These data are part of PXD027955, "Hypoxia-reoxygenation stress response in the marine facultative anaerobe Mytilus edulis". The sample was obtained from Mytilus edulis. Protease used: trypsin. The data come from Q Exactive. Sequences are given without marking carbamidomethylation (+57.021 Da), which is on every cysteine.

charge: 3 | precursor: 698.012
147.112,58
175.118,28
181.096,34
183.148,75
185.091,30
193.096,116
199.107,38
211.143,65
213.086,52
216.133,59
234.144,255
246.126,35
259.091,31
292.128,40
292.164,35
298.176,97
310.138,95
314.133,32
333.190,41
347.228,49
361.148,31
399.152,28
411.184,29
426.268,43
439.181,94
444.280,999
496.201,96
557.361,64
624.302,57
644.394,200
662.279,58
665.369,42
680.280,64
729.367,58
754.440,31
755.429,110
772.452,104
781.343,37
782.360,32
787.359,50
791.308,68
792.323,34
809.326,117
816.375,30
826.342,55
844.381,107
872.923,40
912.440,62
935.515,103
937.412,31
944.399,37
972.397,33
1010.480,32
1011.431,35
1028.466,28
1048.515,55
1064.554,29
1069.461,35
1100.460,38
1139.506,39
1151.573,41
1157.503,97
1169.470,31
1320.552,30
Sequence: GYKPPDEGPSEYQSIPLSK, firm, 99%
Mods: none
Chemical formula: C94H142N22O32
Calculated monoisotopic mass: 2091.0161 Da
Matched intensity: 71%
Backbone bonds with an ion: 11 of 18
Protein match: COP9 signalosome complex subunit 5 (MEDL_62249, A0A8S3V759)
Measured neutral mass: 2091.014 Da
Order taken from the database: G1-E7, P9-S10
Annotation:
  147.112 y1
  234.144 y2
  347.228 y3
  444.280 y4
  557.361 y5
  644.394 y6
  772.452 y7
  935.515 y8
  1064.554 y9
  787.359 b7
  844.381 b8
  1028.466 b10
  1157.503 b11
  216.133 y2-H2O
  426.268 y4-H2O
  754.440 y7-H2O
  755.429 y7-NH3
  1011.431 b10-NH3
  1139.506 b11-H2O
  193.096 a2
  183.148 internal IP-CO
  185.091 internal PS
  211.143 internal IP
  213.086 internal PD
  292.128 internal YQ
  292.164 internal YK
  298.176 internal SIP
  310.138 internal PPD
  314.133 internal PSE
  399.152 internal PDEG
  439.181 internal PPDE
  496.201 internal PPDEG